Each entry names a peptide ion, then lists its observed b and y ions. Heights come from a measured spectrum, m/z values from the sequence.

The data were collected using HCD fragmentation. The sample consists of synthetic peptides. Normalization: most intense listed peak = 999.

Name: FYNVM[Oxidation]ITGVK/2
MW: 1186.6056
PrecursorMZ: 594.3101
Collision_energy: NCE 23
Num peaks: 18
147.113 90 y1
246.181 10 y2
303.203 90 y3
311.139 430 b2
404.250 100 y4
425.182 210 b3
439.244 120 y8^2+
517.334 70 y5
520.776 200 y9^2+
524.250 60 b4
664.370 280 y6
671.286 40 b5
763.438 240 y7
784.370 30 b6
877.481 999 y8
885.417 20 b7
1040.544 100 y9
1041.507 70 b9

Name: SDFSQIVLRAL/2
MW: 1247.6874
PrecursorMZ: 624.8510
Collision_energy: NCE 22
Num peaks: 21
132.102 50 y1
203.066 100 b2
203.139 230 y2
350.135 180 b3
359.240 500 y3
406.771 30 y7^2+
437.167 130 b4
450.287 30 y8^2+
472.324 420 y4
523.785 999 b9^2+
559.304 350 b10^2+
565.225 200 b5
571.393 719 y5
678.309 310 b6
684.477 480 y6
777.378 200 b7
812.535 210 y7
890.462 170 b8
899.567 300 y8
1046.563 270 b9
1117.600 90 b10

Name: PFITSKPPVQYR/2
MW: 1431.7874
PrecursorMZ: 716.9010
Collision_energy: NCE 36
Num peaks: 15
175.119 50 y1
245.128 559 b2
338.182 10 y2
358.213 110 b3
380.211 60 y6^2+
459.260 40 b4
538.298 10 y9^2+
594.840 20 y10^2+
662.362 90 y5
759.415 999 y6
887.510 130 y7
974.542 230 y8
1075.589 340 y9
1188.674 100 y10
1335.742 20 y11

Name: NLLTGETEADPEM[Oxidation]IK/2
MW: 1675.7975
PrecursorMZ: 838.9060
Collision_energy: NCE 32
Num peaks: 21
147.113 70 y1
228.134 599 b2
260.197 40 y2
341.218 450 b3
407.232 110 y3
442.266 100 b4
536.275 20 y4
628.330 20 b6
633.328 999 y5
668.800 10 y12^2+
729.378 10 b7
748.355 120 y6
819.392 130 y7
858.420 10 b8
948.434 100 y8
1044.484 10 b10
1049.482 190 y9
1178.525 50 y10
1235.546 210 y11
1336.594 230 y12
1449.678 60 y13

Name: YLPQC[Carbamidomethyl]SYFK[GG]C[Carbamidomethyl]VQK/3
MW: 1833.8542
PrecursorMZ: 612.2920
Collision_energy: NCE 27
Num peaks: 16
147.113 40 y1
275.171 30 y2
277.155 120 b2
374.240 10 y3
462.242 20 y6^2+
534.270 60 y4
667.305 20 y9^2+
731.334 20 y10^2+
776.408 60 y5
779.861 999 y11^2+
780.852 150 b11^2+
836.403 30 y12^2+
923.477 60 y6
1086.540 20 y7
1173.572 40 y8
1333.603 80 y9

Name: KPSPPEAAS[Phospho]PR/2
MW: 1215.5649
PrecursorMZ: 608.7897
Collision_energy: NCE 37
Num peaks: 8
175.119 160 y1
226.155 390 b2
272.172 999 y2
313.187 80 b3
452.700 230 y8^2+
707.372 30 b7
904.392 90 y8
1088.477 50 y10

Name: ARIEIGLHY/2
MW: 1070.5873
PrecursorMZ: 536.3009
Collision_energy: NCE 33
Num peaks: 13
182.081 50 y1
228.146 20 b2
319.140 300 y2
445.764 210 b8^2+
470.272 50 b4
489.246 20 y4
583.356 30 b5
602.330 20 y5
640.378 220 b6
731.372 20 y6
753.462 999 b7
844.456 20 y7
890.521 30 b8

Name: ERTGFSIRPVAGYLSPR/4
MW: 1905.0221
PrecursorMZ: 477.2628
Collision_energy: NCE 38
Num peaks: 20
136.589 40 y2^2+
175.119 626 y1
180.106 30 y3^2+
272.172 353 y2
286.151 61 b2
359.204 959 y3
396.206 30 b7^2+
444.220 40 b4
472.288 706 y4
474.257 282 b8^2+
558.320 373 y10^2+
572.317 252 b10^2+
607.836 91 b11^2+
635.351 81 y5
636.346 999 b12^2+
658.378 71 y12^2+
678.321 61 b6
692.373 81 y6
717.878 212 b13^2+
791.405 61 b7

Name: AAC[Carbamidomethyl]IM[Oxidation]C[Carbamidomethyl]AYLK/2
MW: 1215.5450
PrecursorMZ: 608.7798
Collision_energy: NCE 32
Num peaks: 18
143.081 270 b2
147.113 380 y1
260.197 260 y2
303.112 599 b3
401.185 70 y6^2+
416.196 20 b4
423.260 250 y3
457.727 90 y7^2+
494.297 150 y4
537.743 330 y8^2+
563.232 20 b5
573.261 50 y9^2+
654.328 460 y5
723.262 40 b6
801.363 999 y6
914.447 579 y7
1074.478 290 y8
1145.515 20 y9

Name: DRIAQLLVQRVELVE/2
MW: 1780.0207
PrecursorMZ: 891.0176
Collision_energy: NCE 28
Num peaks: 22
148.060 10 y1
247.129 30 y2
272.135 50 b2
385.219 10 b3
456.257 10 b4
584.315 10 b5
597.359 60 b10^2+
646.893 20 b11^2+
697.399 30 b6
711.415 210 b12^2+
744.425 20 y6
767.957 70 b13^2+
810.483 20 b7
817.491 320 b14^2+
833.504 999 y14^2+
872.484 30 y7
909.552 30 b8
971.552 30 y8
1037.610 20 b9
1084.636 30 y9
1197.720 20 y10
1509.900 20 y13

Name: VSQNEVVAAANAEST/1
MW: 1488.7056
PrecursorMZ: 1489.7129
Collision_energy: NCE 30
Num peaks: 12
315.166 120 b3
336.140 50 y3
429.209 130 b4
558.252 959 b5
657.320 999 b6
663.294 60 y7
734.332 150 y8
756.389 480 b7
827.426 360 b8
898.463 450 b9
969.500 160 b10
1154.580 340 b12

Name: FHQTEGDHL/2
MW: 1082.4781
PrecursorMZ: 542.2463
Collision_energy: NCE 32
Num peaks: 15
269.161 250 y2
285.135 999 b2
384.188 40 y3
413.193 190 b3
441.209 110 y4
468.712 490 y8^2+
476.699 70 b8^2+
570.252 70 y5
643.283 20 b5
671.299 280 y6
700.305 10 b6
799.358 280 y7
815.332 160 b7
936.417 20 y8
952.391 10 b8